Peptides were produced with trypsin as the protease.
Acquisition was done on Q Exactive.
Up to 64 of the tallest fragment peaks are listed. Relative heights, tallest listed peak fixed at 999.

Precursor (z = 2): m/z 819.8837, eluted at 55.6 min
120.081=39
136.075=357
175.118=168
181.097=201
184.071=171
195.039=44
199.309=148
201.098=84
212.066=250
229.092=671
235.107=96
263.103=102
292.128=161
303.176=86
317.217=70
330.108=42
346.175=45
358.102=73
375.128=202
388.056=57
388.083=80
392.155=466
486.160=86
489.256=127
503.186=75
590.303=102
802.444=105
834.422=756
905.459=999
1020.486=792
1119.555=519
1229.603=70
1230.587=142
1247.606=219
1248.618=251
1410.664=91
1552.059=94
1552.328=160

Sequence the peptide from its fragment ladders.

The precursor ion (m/z 819.8837, charge 2+) has a neutral mass of 1637.753 Da.

Series: y; read from: C-terminus; start: water plus a proton (19.018):
y1 175.118: +156.100 = R
y2 303.176: +128.058 = Q
y3 489.256: +186.080 = W
y4 590.303: +101.047 = T
y6 834.422: +244.119 = a mass that would fit F + P, or L/I + M
y7 905.459: +71.037 = A
y8 1020.486: +115.027 = D
y9 1119.555: +99.069 = V
y10 1247.606: +128.051 = Q
y11 1410.664: +163.058 = Y
Gap from the last y ion to MH+: 228.10 = a mass that would fit D + L/I, or E + V, or M + P, or N + N

The b series is read from the N-terminus and starts from a proton (1.007):
b2 229.092: +228.085 = a mass that would fit M + P, or N + N
b3 392.155: +163.063 = Y

Sequence with mass gaps: [228.085]YQVDA[244.119]TWQR.

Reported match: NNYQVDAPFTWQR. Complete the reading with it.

The gap of 228.085 is NN, calculated 228.086.
The gap of 244.119 is PF, calculated 244.121.
Calculated mass 1637.759 Da; observed 1637.753 Da.

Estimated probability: 99%
Peak assignments: imm(F) 120.081, imm(Y) 136.075, y1 175.118, a2 201.098, b2-NH3 212.066, b2 229.092, YQ internal 292.128, y2 303.176, PFT internal 346.175, b3-NH3 375.128, b3 392.155, y3 489.256, b4-NH3 503.186, y4 590.303, y6 834.422, y7 905.459, y8 1020.486, y9 1119.555, y10-H2O 1229.603, y10-NH3 1230.587, y10 1247.606, y10 13C 1248.618, y11 1410.664